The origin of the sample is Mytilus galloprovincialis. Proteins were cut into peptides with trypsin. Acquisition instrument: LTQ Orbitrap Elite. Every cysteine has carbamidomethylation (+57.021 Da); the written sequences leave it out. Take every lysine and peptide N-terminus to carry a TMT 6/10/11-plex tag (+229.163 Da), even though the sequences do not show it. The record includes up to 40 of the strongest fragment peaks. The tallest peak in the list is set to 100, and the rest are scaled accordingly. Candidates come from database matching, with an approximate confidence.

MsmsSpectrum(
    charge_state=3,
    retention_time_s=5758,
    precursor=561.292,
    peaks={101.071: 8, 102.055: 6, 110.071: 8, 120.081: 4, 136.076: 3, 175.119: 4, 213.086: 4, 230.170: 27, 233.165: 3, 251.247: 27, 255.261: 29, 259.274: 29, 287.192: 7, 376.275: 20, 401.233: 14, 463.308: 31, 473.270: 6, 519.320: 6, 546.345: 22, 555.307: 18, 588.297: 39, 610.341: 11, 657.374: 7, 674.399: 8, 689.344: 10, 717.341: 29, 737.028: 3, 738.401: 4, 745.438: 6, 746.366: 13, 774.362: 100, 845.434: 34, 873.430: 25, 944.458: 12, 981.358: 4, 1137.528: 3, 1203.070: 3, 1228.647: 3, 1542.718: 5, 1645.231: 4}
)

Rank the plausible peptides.
1. GWDEGVAQM[+15.9949]SK [99%]

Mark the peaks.
101.07  imm. Q
102.06  imm. E
230.17  tag ion
287.19  b1
376.28  y1
463.31  y2
473.27  b2
546.35  y3-64
588.30  b3
610.34  y3
674.40  y4-64
689.34  a4
717.34  b4
738.40  y4
745.44  y5-64
746.37  a5
774.36  b5
845.43  a6
873.43  b6
944.46  b7

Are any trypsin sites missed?
Zero.